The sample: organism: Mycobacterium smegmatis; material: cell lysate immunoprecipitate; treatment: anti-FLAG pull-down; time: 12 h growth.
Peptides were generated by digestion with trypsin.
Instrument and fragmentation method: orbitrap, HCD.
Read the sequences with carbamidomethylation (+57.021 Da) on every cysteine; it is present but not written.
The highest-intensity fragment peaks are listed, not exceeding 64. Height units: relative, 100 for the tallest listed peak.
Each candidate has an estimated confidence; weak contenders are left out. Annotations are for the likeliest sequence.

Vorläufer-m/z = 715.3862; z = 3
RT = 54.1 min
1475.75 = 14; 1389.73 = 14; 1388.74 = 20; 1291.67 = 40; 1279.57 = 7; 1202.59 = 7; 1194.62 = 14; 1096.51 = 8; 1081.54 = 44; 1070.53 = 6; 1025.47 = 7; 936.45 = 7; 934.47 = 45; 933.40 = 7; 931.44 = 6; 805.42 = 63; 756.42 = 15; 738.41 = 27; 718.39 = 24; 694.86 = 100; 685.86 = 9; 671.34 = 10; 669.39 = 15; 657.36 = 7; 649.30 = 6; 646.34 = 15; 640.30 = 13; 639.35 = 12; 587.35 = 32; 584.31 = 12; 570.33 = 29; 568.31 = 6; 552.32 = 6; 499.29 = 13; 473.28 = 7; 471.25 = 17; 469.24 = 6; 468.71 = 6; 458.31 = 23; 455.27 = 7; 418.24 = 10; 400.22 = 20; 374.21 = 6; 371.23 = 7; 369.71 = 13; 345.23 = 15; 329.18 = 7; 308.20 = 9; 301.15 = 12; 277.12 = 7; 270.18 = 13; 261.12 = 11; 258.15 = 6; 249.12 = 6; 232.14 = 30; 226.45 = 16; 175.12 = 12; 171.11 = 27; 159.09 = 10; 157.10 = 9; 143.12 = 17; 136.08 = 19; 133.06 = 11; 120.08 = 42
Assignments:
| m/z | ion |
|---|---|
| 175.12 | y(1) +R |
| 232.14 | y(2) +G |
| 345.23 | y(3) +L |
| 458.31 | y(4) +L |
| 587.35 | y(5) +E |
| 718.39 | y(6) +M |
| 805.42 | y(7) +S |
| 934.47 | y(8) +E |
| 1081.54 | y(9) +F |
| 1194.62 | y(10) +L |
| 1291.67 | y(11) +P |
| 646.34 | y(11)^2 |
| 1388.74 | y(12) +P |
| 694.86 | y(12)^2 |
| 1475.75 | y(13) +S |
| 171.11 | b(2) +VA |
| 270.18 | b(3) +V |
| 371.23 | b(4) +T |
| 499.29 | b(6) +GA |
| 570.33 | b(7) +A |
| 669.39 | b(8) +V |
| 756.42 | b(9) +S |
| 685.86 | y(12)-H2O^2 |
| 552.32 | b(7)-H2O |
| 738.41 | b(9)-H2O |
| 143.12 | a(2) |
| 249.12 | internal FE-CO |
| 258.15 | internal VTG |
| 277.12 | internal FE |
| 301.15 | internal TGAA |
| 308.20 | internal PPL |
| 329.18 | internal AVTG |
| 455.27 | internal PPLF |
| 584.31 | internal PPLFE |
| 671.34 | internal PPLFES |
| 120.08 | F immonium |
Candidate peptides:
1) VAVTGAAVSPPLFESMELLGR (confident)
Mods: none | Chemical formula: C96H158N24O29S | Calculated mass: 2143.1347 Da | Mass error: +1.0 ppm | Matched intensity: 74% | Bond coverage: 18 of 20